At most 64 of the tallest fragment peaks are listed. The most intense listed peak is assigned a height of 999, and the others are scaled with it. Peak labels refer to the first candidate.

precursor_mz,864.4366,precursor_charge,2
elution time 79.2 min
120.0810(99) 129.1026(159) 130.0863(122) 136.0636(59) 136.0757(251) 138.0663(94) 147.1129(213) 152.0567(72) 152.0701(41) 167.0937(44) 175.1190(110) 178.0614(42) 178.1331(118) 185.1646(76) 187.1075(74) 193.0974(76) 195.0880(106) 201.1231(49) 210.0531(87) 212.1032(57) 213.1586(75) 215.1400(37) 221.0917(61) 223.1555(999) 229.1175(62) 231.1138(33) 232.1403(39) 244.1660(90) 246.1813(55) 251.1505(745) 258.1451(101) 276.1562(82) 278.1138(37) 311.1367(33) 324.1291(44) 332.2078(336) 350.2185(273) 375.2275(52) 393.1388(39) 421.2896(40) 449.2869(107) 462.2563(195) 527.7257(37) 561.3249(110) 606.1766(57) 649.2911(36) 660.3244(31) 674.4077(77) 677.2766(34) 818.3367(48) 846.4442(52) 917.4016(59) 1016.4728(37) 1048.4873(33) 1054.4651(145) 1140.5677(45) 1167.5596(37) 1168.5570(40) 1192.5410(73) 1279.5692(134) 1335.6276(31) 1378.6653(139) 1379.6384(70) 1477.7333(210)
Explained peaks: 223.16 a(2)+; 251.15 b(2)+; 332.21 b(3)-H2O+; 350.22 b(3)+; 147.11 y(1)+; 1477.73 y(14)+; 462.26 y(4)+; 129.10 y(1)-H2O+; 1054.47 b(10)+; 1378.67 y(13)+; 1279.57 y(12)+; 130.09 y(1)-NH3+; 561.32 y(5)+; 449.29 b(4)+; 258.15 y(2)-H2O+; 276.16 y(2)+; 674.41 y(6)+; 185.16 int. IV-CO; 213.16 int. IV; 187.11 int. VS; 1192.54 y(11)+; 229.12 int. DI; 375.23 y(3)+; 201.12 int. DI-CO; 421.29 a(4)+; 1168.56 b(11)+ M+1; 1167.56 b(11)+; 1335.63 b(13)-H2O+
First choice: HIVVSGC[Carbamidomethyl]EGDIVSVEK (prob. 99%)
Modified residues: carbamidomethylation on C7
Elemental formula: C73H122N20O26S
Error: +1.5 ppm
Cleavages seen: 10 of 15
Protein: BIG2 domain-containing protein (npp-12, P91495)
Protein positions: 1648-1663
Organism: Caenorhabditis elegans

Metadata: The study covers Caenorhabditis elegans and Homo sapiens. Digestion protease: trypsin. Mass spectrometer: Q Exactive HF. Fragmentation method: HCD.